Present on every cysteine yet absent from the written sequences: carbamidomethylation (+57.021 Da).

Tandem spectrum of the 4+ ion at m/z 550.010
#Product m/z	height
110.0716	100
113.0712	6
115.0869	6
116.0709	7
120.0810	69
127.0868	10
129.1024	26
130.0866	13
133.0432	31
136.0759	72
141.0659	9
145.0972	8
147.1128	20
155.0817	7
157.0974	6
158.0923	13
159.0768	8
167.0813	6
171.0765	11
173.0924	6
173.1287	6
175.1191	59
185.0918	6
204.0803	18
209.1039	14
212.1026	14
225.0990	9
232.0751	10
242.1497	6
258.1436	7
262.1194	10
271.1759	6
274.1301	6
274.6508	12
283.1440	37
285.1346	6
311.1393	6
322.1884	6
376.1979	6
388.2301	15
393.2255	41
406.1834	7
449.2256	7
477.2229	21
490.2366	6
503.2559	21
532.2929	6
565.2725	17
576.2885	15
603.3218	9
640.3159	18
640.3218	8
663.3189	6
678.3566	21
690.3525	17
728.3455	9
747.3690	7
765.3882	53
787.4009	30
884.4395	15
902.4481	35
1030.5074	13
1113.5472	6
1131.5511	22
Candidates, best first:
1. GPNHAVSTACATGAHSIGDAFR (confidence 99%)
Monoisotopic mass: 2196.0130 Da | Cleavages seen: 14 of 21 | Precursor neutral mass: 2196.011 Da
Peak assignments: 110.0716 (imm H), 120.0810 (imm F), 127.0868 (a2), 133.0432 (imm C(cam)), 141.0659 (internal-TG-H2O), 145.0972 (internal-TA-CO), 155.0817 (b2), 158.0923 (y1-NH3), 159.0768 (internal-TG), 173.0924 (internal-TA), 175.1191 (y1), 204.0803 (internal-AC-CO), 209.1039 (internal-HA), 212.1026 (internal-PN), 225.0990 (internal-HS), 232.0751 (internal-AC), 258.1436 (internal-AVS), 322.1884 (y2), 376.1979 (y3-NH3), 393.2255 (y3), 406.1834 (b4), 449.2256 (a5), 477.2229 (b5), 490.2366 (y4-H2O), 565.2725 (y5), 576.2885 (b6), 663.3189 (b7), 678.3566 (y6), 765.3882 (y7), 884.4395 (y8-H2O), 902.4481 (y8), 1030.5074 (y10), 1113.5472 (y11-H2O), 1131.5511 (y11)

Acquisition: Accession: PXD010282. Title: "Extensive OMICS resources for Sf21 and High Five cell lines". The study covers Spodoptera frugiperda and Trichoplusia ni. Sample details: strain: Sf21; material: cells; extract: tryptic peptides, high pH reversed-phase prefractionated; method: MaxQuant Andromeda peak list, HCD FTMS. The protease used was trypsin. Note that fragments of known charge are reported as if singly charged.